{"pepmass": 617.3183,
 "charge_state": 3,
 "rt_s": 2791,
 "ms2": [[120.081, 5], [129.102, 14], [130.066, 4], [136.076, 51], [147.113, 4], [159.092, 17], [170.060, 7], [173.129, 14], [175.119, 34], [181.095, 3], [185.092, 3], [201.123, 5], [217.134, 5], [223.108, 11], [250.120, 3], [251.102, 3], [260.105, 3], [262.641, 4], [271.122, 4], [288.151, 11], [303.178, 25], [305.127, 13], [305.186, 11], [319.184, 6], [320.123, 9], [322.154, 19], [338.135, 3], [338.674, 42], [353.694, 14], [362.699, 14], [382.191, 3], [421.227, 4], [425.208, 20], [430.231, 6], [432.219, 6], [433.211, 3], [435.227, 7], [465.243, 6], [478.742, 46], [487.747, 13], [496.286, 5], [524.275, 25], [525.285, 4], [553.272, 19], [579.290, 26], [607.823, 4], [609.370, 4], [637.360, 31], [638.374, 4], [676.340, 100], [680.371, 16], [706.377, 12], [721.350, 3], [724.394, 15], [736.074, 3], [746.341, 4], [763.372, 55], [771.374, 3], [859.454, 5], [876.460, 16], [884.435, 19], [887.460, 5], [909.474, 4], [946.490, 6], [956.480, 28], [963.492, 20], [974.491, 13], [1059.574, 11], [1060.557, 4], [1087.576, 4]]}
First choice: MRHVISYSLSPFEQR
ID confidence: 99%
Alternatives: nothing close
Elemental formula: C82H128N24O23S
Calculated mass: 1848.9305 Da
Error: +1.4 ppm
Bond coverage: 13 of 14
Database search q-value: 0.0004
From protein: Cytochrome b-c1 complex subunit 8 (UQCRQ, O14949)
Taxon: Homo sapiens
Precursor neutral mass: 1848.933 Da
Assigned peaks: y1 = 175.119 | y2 = 303.178 | y3 = 432.219 | y4 = 579.290 | y5 = 676.340 | y5^2 = 338.674 | y6 = 763.372 | y6^2 = 382.191 | y7 = 876.460 | y8 = 963.492 | b2 = 288.151 | b3 = 425.208 | b4 = 524.275 | b4^2 = 262.641 | b5 = 637.360 | b5^2 = 319.184 | b6 = 724.394 | b6^2 = 362.699 | b7 = 887.460 | b8 = 974.491 | b8^2 = 487.747 | b9 = 1087.576 | y6-NH3 = 746.341 | b2-NH3 = 271.122 | b6-H2O = 706.377 | b6-H2O^2 = 353.694 | b7-H2O^2 = 435.227 | b8-H2O = 956.480 | b8-H2O^2 = 478.742 | a5 = 609.370 | a8 = 946.490 | a9 = 1059.574 | int IS-CO = 173.129 | int SP = 185.092 | int IS = 201.123 | int SY-CO = 223.108 | int SY = 251.102 | int SYS-H2O = 320.123 | int SYS = 338.135 | imm F = 120.081 | imm Y = 136.076

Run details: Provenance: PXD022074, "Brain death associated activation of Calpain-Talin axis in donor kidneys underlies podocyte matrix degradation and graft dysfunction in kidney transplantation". Organism: Homo sapiens. For digestion, trypsin was used. Instrument used: Q Exactive HF.